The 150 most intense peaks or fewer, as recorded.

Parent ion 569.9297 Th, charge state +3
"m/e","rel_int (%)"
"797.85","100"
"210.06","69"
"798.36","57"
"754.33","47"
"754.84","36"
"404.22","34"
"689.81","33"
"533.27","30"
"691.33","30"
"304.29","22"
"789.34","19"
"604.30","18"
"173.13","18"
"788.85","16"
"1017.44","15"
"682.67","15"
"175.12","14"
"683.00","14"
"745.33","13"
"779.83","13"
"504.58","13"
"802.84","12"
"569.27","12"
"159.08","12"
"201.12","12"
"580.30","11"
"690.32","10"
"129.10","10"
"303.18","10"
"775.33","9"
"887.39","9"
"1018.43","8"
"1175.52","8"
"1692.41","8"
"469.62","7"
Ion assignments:
m/z 175.12: y1
m/z 303.18: y3
m/z 404.22: y4
m/z 533.27: y5
m/z 604.30: y6
m/z 691.33: y7
m/z 689.81: y13²⁺
m/z 754.33: y14²⁺
m/z 797.85: y15²⁺
m/z 201.12: b2
m/z 1017.44: b9
m/z 1175.52: b11
m/z 745.33: y14-H2O²⁺
m/z 788.85: y15-H2O²⁺
m/z 173.13: a2
m/z 159.08: int SA
m/z 690.32: y13²⁺ 13C
m/z 754.84: y14²⁺ 13C
m/z 789.34: y15-H2O²⁺ 13C
m/z 798.36: y15²⁺ 13C
Proposed sequence: LSESREEGESAETGAR
How sure: 99%
Modifications: none; Elemental formula: C66H110N22O31; Precursor mass error: -2.0 ppm; Share of listed intensity explained: 70%; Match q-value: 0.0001; Source protein: TLD protein (TGGT1_237280, S7UQ40); Protein positions: 1457-1472; Protein's organism: Toxoplasma gondii

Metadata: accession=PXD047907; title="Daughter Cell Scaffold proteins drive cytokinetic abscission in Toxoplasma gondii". Sampled organism(s): Toxoplasma gondii GT1. The protease here was trypsin. MS used: Q Exactive.